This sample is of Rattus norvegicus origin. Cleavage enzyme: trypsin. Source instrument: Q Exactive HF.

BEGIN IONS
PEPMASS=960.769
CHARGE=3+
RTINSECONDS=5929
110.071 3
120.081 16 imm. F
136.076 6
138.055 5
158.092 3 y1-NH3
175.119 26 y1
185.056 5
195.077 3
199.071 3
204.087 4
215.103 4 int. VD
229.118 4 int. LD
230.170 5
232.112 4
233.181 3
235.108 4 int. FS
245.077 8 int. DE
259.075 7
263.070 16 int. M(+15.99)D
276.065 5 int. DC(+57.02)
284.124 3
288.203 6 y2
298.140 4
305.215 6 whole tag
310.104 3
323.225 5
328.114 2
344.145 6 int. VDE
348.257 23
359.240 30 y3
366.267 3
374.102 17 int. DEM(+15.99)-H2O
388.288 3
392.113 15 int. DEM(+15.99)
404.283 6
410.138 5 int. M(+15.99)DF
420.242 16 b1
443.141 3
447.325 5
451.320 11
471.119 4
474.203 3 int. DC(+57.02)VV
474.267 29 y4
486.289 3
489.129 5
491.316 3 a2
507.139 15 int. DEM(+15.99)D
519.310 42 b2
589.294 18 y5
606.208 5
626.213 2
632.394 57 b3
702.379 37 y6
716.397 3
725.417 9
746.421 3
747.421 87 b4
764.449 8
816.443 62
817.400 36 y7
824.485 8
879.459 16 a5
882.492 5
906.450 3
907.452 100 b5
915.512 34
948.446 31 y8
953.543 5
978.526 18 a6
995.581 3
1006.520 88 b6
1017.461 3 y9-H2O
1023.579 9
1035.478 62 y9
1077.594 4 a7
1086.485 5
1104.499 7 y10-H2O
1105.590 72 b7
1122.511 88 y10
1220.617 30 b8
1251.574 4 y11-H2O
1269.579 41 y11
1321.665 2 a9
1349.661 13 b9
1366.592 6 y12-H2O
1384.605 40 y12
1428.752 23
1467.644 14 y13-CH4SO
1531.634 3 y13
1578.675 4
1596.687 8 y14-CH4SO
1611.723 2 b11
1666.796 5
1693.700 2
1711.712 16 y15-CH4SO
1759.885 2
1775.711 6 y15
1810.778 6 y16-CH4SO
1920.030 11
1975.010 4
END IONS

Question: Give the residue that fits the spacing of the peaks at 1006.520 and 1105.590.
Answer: A difference of 99.070 is observed; it matches valine (V), residue mass 99.068.

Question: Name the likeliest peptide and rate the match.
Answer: (+304.21)-DVLDC(+57.02)VVDEM(+15.99)DFSSMDLDDALR
Assignment confidence: near certain

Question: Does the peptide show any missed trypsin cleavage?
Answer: There are none.